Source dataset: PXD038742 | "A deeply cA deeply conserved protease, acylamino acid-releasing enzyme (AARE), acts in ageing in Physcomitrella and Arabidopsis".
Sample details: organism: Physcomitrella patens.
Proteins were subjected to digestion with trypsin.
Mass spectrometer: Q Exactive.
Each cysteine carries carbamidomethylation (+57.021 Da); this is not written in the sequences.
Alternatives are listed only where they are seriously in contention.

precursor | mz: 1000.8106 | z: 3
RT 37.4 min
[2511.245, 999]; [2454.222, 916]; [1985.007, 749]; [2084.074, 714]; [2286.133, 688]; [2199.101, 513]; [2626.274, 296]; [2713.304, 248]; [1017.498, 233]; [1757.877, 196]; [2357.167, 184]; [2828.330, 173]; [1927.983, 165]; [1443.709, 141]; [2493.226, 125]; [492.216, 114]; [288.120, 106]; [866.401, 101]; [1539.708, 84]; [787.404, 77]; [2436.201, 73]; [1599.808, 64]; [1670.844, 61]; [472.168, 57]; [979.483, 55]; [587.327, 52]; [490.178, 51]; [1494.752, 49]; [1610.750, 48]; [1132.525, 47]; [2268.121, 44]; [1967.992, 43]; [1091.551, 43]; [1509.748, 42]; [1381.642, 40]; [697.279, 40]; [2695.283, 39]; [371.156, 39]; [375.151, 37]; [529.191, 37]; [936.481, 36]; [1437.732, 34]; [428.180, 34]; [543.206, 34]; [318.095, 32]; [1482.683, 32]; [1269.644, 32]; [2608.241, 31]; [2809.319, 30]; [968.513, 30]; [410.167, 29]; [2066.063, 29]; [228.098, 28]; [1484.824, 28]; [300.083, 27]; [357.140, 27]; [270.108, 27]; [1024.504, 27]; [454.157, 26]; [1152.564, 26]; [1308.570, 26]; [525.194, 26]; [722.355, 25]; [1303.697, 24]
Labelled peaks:
587.33 → y(6)
787.40 → y(8)
1017.50 → y(10)
1132.53 → y(11)
1443.71 → y(14)
722.36 → y(14)²⁺
1599.81 → y(15)
1670.84 → y(16)
1757.88 → y(17)
1927.98 → y(19)
1985.01 → y(20)
2084.07 → y(21)
2199.10 → y(22)
2286.13 → y(23)
2357.17 → y(24)
2454.22 → y(25)
2511.25 → y(26)
2626.27 → y(27)
2713.30 → y(28)
2828.33 → y(29)
288.12 → b(3)
375.15 → b(4)
490.18 → b(5)
1967.99 → y(20)-NH3
2066.06 → y(21)-H2O
1091.55 → y(22)-NH3²⁺
2268.12 → y(23)-H2O
2436.20 → y(25)-H2O
2493.23 → y(26)-H2O
2608.24 → y(27)-H2O
2695.28 → y(28)-H2O
270.11 → b(3)-H2O
357.14 → b(4)-H2O
472.17 → b(5)-H2O
529.19 → b(6)-H2O
697.28 → b(8)-H2O
1539.71 → b(17)-H2O
300.08 → int DSD-H2O
318.10 → int DSD
371.16 → int PASD
Best candidate: TADSDGPASDVGGLSARPTLDTEAENGLAGR (prob. 0.99)
Theoretical neutral mass: 2999.4068 Da; Share of listed intensity explained: 89%; Observed mass: 2999.410 Da; Stretches of unproven order: T1-A2, G13-L14, P18-L20, T22-E23, A24-E25, N26-R31